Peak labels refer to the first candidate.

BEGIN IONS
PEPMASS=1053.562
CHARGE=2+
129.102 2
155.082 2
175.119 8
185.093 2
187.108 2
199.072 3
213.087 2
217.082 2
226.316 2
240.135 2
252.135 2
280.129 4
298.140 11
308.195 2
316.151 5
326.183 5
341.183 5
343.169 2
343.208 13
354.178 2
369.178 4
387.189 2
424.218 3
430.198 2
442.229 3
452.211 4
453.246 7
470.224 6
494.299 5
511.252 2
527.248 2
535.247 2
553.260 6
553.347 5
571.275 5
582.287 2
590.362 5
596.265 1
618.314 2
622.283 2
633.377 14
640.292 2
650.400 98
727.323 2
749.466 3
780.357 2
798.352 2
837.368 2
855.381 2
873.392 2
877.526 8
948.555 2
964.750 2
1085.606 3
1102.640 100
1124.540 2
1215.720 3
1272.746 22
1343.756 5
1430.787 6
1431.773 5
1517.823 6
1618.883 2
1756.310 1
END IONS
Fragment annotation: int. PG 155.08, y1 175.12, int. SV 187.11, b2-H2O 199.07, b2 217.08, b3-H2O 298.14, int. PPL 308.20, b3 316.15, y3-NH3 326.18, y3 343.21, int. PGAGA 354.18, b4-H2O 369.18, b4 387.19, int. PGAGAV 453.25, b5-H2O 470.22, y5 553.35, b6-H2O 571.28, y6-NH3 633.38, y6 650.40, y7 749.47, b10-H2O 873.39, y9 877.53, y10 948.56, y12-NH3 1085.61, y12 1102.64, y13 1215.72, y14 1272.75, y17 1517.82, y18 1618.88
Top hit: ESVATTSSAGLPGAGAVPPLPAR (99%)
Mods: none; Calculated monoisotopic mass: 2105.1117 Da; Share of listed intensity explained: 78%; Backbone bonds with an ion: 15 of 22; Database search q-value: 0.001; Protein's organism: Neurospora crassa; Neutral mass: 2105.109 Da; Order not fixed by the main ion series: E1-S2, S7-A9, P12-G13, G15-A16, P19-L20, P21-A22

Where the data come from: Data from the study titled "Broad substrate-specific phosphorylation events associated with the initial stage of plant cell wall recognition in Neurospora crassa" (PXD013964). Source species: Neurospora crassa. Recorded for this sample: strain: FGSC 2489; genotype: wild type; medium: Vogel's salts, pre-grown on 2% sucrose; treatment: D-xylose; dose: 2 mM; time: 2 minute. Digest: trypsin. What were the spectra measured on? Q Exactive.